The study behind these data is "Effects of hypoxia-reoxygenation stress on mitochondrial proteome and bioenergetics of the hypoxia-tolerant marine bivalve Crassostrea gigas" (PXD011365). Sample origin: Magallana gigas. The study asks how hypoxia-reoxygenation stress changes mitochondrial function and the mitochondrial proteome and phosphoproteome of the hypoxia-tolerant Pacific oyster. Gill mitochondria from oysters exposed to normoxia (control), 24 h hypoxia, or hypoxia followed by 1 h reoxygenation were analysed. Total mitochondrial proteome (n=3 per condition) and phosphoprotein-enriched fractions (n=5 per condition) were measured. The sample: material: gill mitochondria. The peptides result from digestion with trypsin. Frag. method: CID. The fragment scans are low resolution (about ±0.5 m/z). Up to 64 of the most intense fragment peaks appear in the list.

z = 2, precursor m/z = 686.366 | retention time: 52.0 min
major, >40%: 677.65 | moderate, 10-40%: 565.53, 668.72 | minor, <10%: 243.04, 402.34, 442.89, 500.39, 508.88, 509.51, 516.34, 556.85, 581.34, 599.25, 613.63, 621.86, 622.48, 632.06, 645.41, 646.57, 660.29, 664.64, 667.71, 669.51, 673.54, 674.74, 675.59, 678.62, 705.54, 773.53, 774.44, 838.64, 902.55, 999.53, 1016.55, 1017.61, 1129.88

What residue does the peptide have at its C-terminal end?
Arginine, symbol R.

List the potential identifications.
ELLNEKENNIR (0.99)

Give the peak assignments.
402.34: y3; 516.34: y4; 645.41: y5; 773.53: y6; 902.55: y7; 1016.55: y8; 508.88: y8 2+; 565.53: y9 2+; 621.86: y10 2+; 581.34: b5-H2O; 677.65: precursor-H2O 2+; 646.57: y5 13C; 774.44: y6 13C; 1017.61: y8 13C

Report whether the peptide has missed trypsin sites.
n = 1; after K6.

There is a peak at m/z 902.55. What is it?
For m/z 902.55, the assignment is y7: the last 7 residues (EKENNIR), charge 1+.

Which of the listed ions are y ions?
y3, y4, y5, y6, y7, y8, y9 and y10.

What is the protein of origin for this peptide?
Uncharacterized protein (A0A8W8N765), residues 184 to 194 (other genes whose proteins hold it: 3).